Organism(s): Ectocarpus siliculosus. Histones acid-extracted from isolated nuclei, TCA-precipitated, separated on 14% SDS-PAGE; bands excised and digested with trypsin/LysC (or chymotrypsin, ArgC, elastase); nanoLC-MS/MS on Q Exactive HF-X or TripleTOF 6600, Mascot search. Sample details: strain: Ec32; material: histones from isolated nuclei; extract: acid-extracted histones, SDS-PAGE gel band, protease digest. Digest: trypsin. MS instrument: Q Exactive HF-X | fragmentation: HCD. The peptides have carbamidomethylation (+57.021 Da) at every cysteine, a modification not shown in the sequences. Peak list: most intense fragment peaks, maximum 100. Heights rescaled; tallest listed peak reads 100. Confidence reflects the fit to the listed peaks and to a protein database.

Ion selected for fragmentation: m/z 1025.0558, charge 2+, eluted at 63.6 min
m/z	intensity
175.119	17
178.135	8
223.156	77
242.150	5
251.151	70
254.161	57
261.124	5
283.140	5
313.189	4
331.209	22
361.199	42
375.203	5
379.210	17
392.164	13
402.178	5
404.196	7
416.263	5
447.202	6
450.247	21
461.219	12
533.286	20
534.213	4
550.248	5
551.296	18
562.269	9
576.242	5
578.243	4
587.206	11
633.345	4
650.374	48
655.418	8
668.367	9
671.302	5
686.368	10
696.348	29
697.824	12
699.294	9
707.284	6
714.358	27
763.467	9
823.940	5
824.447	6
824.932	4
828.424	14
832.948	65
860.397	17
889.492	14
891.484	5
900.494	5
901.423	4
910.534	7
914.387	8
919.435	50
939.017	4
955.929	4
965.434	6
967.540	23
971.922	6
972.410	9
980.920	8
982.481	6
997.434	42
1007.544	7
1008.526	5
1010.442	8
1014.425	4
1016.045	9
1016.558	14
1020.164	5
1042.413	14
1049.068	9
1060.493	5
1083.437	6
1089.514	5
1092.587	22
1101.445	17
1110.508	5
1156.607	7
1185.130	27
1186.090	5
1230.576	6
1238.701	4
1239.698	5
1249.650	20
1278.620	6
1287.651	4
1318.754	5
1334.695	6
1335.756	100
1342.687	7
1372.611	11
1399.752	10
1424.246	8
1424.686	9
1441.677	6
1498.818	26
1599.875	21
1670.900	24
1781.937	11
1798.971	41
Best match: HIQATYPTLNFLPHQLR, 99%
Monoisotopic mass: 2048.0956 Da | Error: +0.7 ppm | Explained intensity: 47% | Bonds covered: 10 of 16 | From protein: H15 domain-containing protein (Esi_0004_0149, D8LMF1) | Taxon: Ectocarpus siliculosus | Measured neutral mass: 2048.097 Da | Order not fixed by the main ion series: H1-I2, T8-N10, F11-L12, P13-H14, Q15-L16
Peak assignments:
* 1335.76 = y11
* 223.16 = a2
* 251.15 = b2
* 650.37 = y5
* 361.20 = b3-H2O
* 1798.97 = y15
* 696.35 = b6-H2O
* 714.36 = b6
* 1498.82 = y12
* 1670.90 = y14
* 450.25 = b4
* 1599.88 = y13
* 533.29 = b5-H2O
* 551.30 = b5
* 379.21 = b3
* 175.12 = y1
* 1781.94 = y15-NH3
* 686.37 = a6
* 1399.75 = b12
* 1016.05 = precursor-H2O^2
* 910.53 = y7
* 1008.53 = b9-NH3
* 261.12 = internal YP
* 375.20 = internal LNF
* 242.15 = internal IQ
* 1239.70 = y10 isotope
* 416.26 = y3
* 1238.70 = y10
* 313.19 = internal IQA
* 633.35 = y5-NH3